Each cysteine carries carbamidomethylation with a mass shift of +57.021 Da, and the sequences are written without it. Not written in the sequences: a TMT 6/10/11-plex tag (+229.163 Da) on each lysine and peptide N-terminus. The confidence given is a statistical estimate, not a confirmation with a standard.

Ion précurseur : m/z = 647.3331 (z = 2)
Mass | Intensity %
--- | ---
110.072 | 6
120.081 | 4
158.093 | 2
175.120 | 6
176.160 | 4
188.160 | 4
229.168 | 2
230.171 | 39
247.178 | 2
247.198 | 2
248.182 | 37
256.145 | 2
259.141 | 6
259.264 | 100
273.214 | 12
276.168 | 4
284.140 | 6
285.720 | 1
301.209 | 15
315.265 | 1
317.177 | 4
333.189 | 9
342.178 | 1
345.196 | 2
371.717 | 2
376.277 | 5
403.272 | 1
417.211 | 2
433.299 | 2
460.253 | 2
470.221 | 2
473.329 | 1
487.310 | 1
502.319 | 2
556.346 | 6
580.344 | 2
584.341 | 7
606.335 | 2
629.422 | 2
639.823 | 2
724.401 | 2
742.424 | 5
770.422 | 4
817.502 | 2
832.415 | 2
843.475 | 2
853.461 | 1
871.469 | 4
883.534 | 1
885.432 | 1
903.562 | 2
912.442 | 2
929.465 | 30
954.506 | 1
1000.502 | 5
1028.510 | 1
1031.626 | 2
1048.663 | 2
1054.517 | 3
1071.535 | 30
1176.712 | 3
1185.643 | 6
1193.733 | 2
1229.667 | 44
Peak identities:
* 175.120 = y1 +R
* 276.168 = y2 +T
* 301.209 = b1 +A
* 584.341 = b3 +PW
* 770.422 = b4 +W
* 871.469 = b5 +T
* 158.093 = y1-17
* 259.141 = y2-17
* 460.253 = y4-64
* 832.415 = y6-64
* 929.465 = y7-64
* 853.461 = b5-18
* 954.506 = b6-64
* 1000.502 = b6-18
* 273.214 = a1
* 556.346 = a3
* 742.424 = a4
* 843.475 = a5
* 230.171 = intact tag
ID: APWWTM(+15.99)TR
How sure: 99%
Next best: none found
Mods: oxidation on M6 | Chemical formula: C57[13C]4H89N14[15N]O14S | Calculated mass: 1292.6539 Da | Error: -1.7 ppm | Backbone bonds with an ion: 6 of 7 | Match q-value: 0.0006 | Taxon: Bacillus subtilis | Neutral mass: 1292.652 Da | Order taken from the database: P2-W3

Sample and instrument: The sample was sourced from Bacillus subtilis PY79. The proteins underwent trypsin digestion. The instrument was Orbitrap Fusion.